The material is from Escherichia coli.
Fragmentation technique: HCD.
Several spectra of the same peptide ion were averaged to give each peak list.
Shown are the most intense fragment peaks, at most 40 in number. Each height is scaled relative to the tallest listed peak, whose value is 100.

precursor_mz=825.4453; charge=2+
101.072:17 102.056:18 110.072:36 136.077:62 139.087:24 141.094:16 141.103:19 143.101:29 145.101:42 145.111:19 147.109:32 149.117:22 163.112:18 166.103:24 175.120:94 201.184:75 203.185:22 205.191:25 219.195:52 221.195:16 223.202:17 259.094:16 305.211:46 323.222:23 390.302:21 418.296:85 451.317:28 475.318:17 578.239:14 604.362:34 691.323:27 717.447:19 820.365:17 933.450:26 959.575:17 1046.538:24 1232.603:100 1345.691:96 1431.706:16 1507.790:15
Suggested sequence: (itraq8)-IGEILELAGC(cam)DR
Match confidence: high
Modifications: an iTRAQ 8-plex tag on the N-terminus and carbamidomethylation on C10; Molecular formula: C63[13C]7H120N19[15N]O23S; Theoretical neutral mass: 1648.8761 Da; Intensity explained: 42%; Bonds covered: 8 of 11; From protein: Transaldolase B (talB, P0A870); Residues: 230-241; Protein's organism: Escherichia coli; Order not shown by the fragments: A8-D11
Matched peaks:
y1	175.120
y5	578.239
y6	691.323
y7	820.365
y8	933.450
y9	1046.538
y11	1232.603
b1	418.296
b2	475.318
b3	604.362
b4	717.447
b6	959.575
a1	390.302
imm. E	102.056
intact tag	305.211